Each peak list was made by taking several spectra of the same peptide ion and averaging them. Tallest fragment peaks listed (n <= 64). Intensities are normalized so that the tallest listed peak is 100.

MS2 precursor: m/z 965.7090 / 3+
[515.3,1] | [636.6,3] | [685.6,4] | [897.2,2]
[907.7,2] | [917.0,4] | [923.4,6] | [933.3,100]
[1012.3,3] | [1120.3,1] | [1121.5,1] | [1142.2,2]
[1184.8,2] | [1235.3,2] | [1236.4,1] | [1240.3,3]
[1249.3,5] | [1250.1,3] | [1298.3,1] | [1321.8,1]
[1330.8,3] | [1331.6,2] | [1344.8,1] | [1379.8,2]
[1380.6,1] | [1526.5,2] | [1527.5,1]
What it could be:
* HYEDDDDDDDYQPPRHS[Phospho]SLPNER	50%
* HYEDDDDDDDYQPPRHSS[Phospho]LPNER	40%
The site of the modification is ambiguous.
Identified fragments, taking the likeliest candidate: 933.3: prec-H3PO4³⁺, 1249.3: y21-H3PO4²⁺, 685.6: y11²⁺, 1330.8: y22-H3PO4²⁺, 1012.3: y17-H3PO4²⁺, 897.2: y15-H3PO4²⁺, 907.7: b22³⁺, 1235.3: b10, 1184.8: y20-H3PO4²⁺, 1526.5: b12, 1120.3: b9, 1527.5: b12 M+1, 515.3: y4, 1236.4: b10 M+1, 1121.5: b9 M+1

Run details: The origin of the sample is Plasmodium falciparum. Fragmentation | CID. Fragment tolerance: 0.5 m/z.